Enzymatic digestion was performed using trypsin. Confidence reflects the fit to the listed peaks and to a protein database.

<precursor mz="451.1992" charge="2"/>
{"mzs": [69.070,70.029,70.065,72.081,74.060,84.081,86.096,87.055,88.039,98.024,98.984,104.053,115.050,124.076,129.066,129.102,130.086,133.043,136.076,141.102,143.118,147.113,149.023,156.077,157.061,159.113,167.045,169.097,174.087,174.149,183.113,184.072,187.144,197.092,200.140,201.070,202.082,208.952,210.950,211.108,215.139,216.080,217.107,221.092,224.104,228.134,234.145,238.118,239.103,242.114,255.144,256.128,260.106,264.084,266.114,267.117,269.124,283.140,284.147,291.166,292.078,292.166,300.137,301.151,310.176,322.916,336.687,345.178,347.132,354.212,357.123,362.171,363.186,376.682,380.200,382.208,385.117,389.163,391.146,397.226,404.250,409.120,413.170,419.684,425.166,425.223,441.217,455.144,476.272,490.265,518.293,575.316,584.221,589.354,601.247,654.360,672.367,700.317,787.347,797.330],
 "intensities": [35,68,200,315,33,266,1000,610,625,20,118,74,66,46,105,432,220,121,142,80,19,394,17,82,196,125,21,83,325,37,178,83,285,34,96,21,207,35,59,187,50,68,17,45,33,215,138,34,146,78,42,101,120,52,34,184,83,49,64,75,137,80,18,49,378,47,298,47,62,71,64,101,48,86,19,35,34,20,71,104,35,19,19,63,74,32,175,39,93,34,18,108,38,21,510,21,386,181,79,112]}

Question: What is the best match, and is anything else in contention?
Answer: NSVC[+57.0215]MYK (prob. 0.99)

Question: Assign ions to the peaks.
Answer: 72.081 -> imm V | 84.081 -> imm K-NH3 | 87.055 -> a1 | 104.053 -> imm M | 129.102 -> y1-H2O | 130.086 -> y1-NH3 | 133.043 -> imm C(cam) | 136.076 -> imm Y | 147.113 -> y1 | 174.087 -> a2 | 184.072 -> b2-H2O | 202.082 -> b2 | 283.140 -> b3-H2O | 292.166 -> y2-H2O | 301.151 -> b3 | 310.176 -> y2 | 391.146 -> internal VC[+57.0215]M | 441.217 -> y3 | 455.144 -> internal C[+57.0215]MY | 584.221 -> y4-NH3 | 601.247 -> y4 | 700.317 -> y5 | 787.347 -> y6
Probably mixed in: INPGNIGSK, charge 2, m/z 450.25; its peaks: 228.134 -> b2 | 234.145 -> y2 | 291.166 -> y3 | 382.208 -> b4 | 404.250 -> y4 | 518.293 -> y5 | 575.316 -> y6 | 672.367 -> y7